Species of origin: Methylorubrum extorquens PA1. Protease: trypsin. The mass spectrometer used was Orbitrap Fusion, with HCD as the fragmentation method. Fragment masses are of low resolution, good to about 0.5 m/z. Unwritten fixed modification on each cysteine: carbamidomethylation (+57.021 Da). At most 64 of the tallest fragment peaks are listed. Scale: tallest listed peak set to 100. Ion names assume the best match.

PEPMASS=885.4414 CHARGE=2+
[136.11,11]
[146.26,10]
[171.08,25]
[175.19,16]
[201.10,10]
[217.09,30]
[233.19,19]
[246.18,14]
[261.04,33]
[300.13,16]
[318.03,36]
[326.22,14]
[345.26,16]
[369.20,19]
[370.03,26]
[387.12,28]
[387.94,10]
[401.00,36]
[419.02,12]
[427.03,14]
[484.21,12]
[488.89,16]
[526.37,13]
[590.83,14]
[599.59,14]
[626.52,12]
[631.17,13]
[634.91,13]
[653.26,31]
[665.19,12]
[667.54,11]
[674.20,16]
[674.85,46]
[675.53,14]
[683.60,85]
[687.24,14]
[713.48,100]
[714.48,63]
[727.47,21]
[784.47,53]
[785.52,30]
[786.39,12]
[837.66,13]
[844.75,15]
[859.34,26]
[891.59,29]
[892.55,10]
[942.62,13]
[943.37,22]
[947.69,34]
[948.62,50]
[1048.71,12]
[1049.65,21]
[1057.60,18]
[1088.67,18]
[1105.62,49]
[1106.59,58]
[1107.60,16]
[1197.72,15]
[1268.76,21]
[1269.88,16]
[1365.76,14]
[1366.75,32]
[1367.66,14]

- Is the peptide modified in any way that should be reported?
  Modifications to report: none.

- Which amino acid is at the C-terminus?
  Arginine, written R.

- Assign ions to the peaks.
    175.19 y1
  246.18 y2
  345.26 y3
  713.48 y7
  784.47 y8
  947.69 y9
  1048.71 y10
  1105.62 y11
  1268.76 y12
  634.91 y12^2
  1365.76 y13
  683.60 y13^2
  217.09 b2
  318.03 b3
  665.19 b6
  1057.60 b10
  300.13 b3-18
  387.12 b4-18
  484.21 b5-18
  136.11 Y immonium
  387.94 b4-18 isotope
  785.52 y8 isotope
  1269.88 y12 isotope

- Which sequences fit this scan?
  #1 TDTSPYGTYAPTGLVAR (almost certain)

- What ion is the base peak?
  The ion y7 gives the peak at m/z 713.48; it corresponds to the last 7 residues (PTGLVAR), charge 1+.

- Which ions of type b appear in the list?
  b2, b3, b6 and b10.

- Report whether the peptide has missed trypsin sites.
  Count: 0.